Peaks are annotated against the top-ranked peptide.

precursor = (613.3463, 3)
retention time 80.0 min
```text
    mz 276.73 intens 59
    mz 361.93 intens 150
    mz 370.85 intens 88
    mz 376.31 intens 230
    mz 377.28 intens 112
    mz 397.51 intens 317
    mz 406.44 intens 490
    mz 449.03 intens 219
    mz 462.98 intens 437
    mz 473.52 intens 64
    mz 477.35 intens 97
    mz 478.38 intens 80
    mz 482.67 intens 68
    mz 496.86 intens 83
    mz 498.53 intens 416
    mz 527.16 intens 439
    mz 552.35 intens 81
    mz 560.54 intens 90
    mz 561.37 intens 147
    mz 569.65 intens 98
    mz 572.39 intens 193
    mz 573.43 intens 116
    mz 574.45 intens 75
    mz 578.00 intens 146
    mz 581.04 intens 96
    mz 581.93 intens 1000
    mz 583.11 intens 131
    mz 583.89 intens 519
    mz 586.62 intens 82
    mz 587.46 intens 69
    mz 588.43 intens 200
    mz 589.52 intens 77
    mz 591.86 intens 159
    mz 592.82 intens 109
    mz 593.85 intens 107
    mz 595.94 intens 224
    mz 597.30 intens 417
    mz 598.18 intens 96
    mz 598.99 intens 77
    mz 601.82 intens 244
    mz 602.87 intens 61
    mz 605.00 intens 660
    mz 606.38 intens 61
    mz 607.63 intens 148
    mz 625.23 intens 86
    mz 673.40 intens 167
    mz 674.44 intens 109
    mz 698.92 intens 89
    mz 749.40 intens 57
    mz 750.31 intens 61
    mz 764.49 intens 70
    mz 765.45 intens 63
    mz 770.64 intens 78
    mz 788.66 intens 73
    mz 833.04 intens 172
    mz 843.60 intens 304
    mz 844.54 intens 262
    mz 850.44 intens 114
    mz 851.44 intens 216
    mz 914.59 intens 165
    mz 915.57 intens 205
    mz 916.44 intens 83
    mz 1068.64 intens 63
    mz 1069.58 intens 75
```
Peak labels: b3 2+ (276.73); b5 2+ (370.85); b6 2+ (406.44); b7 2+ (462.98); b8 2+ (498.53); b9 2+ (527.16); b3 (552.35); y4 (572.39); precursor-H2O 3+ (607.63); y5 (673.40); y7 (843.60); y8 (914.59)
Assignment: (+229.16)-NAHSTAIAGLTFLHR, 0.95
Modified residues: a TMT 6/10/11-plex tag on the N-terminus; Monoisotopic mass: 1837.0162 Da; Mass error: +0.5 ppm; Protein match: WD repeat-containing protein 36 (WDR36, Q8NI36); Organism: Homo sapiens; Measured neutral mass: 1837.017 Da; Stretches of unproven order: N1-H3, S4-T5, F12-R15

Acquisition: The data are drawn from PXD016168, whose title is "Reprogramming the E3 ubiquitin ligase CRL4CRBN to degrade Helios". Sample: Homo sapiens. Experimental condition: run type: fraction series; strain: Jurkat; material: cells; health: T-cell acute lymphoblastic leukemia cell line; time: 4 hours; tmt channels: vehicle (DMSO) x3, ALV1 1 µM, ALV2 1 µM; fraction: 21. Peptides were generated by digestion with trypsin. The measurements used Orbitrap Fusion Lumos as the mass spectrometer and CID for fragmentation. Low-resolution MS/MS; allow 0.5 m/z on fragment masses.